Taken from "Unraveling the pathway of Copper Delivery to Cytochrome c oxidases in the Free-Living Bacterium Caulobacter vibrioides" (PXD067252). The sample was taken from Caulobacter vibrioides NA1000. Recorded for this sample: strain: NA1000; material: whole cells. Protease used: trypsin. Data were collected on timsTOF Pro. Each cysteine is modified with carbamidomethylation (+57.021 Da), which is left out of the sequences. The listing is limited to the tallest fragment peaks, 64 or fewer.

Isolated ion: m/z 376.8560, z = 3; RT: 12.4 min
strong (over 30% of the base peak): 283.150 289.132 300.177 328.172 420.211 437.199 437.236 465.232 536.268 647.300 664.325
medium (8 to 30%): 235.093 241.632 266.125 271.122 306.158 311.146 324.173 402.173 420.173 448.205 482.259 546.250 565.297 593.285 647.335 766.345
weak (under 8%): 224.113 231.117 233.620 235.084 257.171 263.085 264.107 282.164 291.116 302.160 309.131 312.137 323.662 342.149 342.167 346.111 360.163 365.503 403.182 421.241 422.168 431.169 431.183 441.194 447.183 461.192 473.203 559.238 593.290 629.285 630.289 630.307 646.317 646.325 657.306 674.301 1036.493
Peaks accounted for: 306.158 [y2] | 437.199 [y3] | 536.268 [y4] | 664.325 [y5] | 328.172 [b3] | 465.232 [b4] | 593.290 [b5] | 289.132 [y2-NH3] | 420.173 [y3-NH3] | 647.300 [y5-NH3] | 311.146 [b3-NH3] | 448.205 [b4-NH3] | 224.113 [b4-H2O^2] | 300.177 [a3] | 437.236 [a4] | 565.297 [a5] | 231.117 [internal VM] | 266.125 [internal HQ] | 309.131 [internal GNH]
Matches:
* RGNHQVMMR (confidence 99%)
Monoisotopic mass: 1127.5441 Da; Precursor error: +1.9 ppm; Explained intensity: 67%; Bond coverage: 5 of 8; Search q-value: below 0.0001; Organism: Caulobacter vibrioides; Measured neutral mass: 1127.546 Da